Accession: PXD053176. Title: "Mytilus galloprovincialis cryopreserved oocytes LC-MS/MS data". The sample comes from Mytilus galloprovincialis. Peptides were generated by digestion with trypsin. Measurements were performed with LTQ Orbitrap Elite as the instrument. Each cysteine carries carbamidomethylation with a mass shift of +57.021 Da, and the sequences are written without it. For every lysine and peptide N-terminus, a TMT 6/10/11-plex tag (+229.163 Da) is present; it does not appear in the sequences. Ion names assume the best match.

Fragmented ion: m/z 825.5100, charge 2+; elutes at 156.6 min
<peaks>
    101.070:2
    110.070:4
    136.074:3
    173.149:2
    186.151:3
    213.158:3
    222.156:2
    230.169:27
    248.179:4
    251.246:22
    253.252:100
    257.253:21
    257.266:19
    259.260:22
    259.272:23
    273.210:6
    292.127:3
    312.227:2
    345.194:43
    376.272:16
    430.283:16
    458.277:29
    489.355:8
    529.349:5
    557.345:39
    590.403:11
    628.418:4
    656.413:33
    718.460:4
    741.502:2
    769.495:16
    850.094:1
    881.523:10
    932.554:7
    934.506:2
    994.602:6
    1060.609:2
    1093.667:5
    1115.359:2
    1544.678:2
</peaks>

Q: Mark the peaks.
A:
mz,ion
376.272,y1
489.355,y2
590.403,y3
718.460,y4
881.523,y5
994.602,y6
1093.667,y7
345.194,b1
458.277,b2
557.345,b3
656.413,b4
769.495,b5
932.554,b6
1060.609,b7
430.283,a2
529.349,a3
628.418,a4
741.502,a5
213.158,IV internal
292.127,YQ internal
312.227,IVV internal
101.070,Q immonium
136.074,Y immonium
230.169,intact tag

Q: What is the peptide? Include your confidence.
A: DIVVLYQTLK
Probability correct: 0.99
Lower-ranked matches: n/a

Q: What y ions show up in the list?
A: y1, y2, y3, y4, y5, y6 and y7.

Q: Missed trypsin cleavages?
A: No.

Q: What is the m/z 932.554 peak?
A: m/z 932.554 is due to b6, that is, the first 6 residues (DIVVLY), charge 1+.

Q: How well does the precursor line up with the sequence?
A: Error -7.0 ppm vs. calculated m/z 825.5157.